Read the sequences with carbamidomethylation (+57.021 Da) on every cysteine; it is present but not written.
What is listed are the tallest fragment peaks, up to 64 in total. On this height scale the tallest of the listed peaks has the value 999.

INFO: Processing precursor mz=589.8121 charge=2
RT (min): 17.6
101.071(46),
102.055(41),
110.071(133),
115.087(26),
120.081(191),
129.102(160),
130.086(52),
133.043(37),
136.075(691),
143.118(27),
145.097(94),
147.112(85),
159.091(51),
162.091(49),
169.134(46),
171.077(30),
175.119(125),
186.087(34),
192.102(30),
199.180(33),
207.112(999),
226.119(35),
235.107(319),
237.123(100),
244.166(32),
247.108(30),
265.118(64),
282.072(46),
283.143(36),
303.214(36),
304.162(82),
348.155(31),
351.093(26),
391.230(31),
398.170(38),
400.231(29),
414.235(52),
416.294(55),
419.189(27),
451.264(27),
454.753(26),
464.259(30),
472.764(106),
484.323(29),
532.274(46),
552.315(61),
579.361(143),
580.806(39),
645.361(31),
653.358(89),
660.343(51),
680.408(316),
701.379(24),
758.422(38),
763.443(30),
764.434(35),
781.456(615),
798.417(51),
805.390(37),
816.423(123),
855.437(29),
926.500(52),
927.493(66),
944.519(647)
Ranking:
- SFYTTYLRK (prob. 99%)
Matched intensity: 72%
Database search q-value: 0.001
Order not shown by the fragments: S1-F2
Annotated peaks: 120.08 -> immonium F; 129.10 -> y1-H2O; 130.09 -> y1-NH3; 136.08 -> immonium Y; 147.11 -> y1; 207.11 -> a2; 235.11 -> b2; 237.12 -> int YT-CO; 247.11 -> int YT-H2O; 265.12 -> int YT; 303.21 -> y2; 391.23 -> y6²⁺; 398.17 -> b3; 416.29 -> y3; 472.76 -> y7²⁺; 579.36 -> y4; 580.81 -> prec-H2O²⁺; 680.41 -> y5; 763.44 -> y6-H2O; 764.43 -> y6-NH3; 781.46 -> y6; 926.50 -> y7-H2O; 927.49 -> y7-NH3; 944.52 -> y7

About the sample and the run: Digested with trypsin. MS/MS acquired on Orbitrap Exploris 480.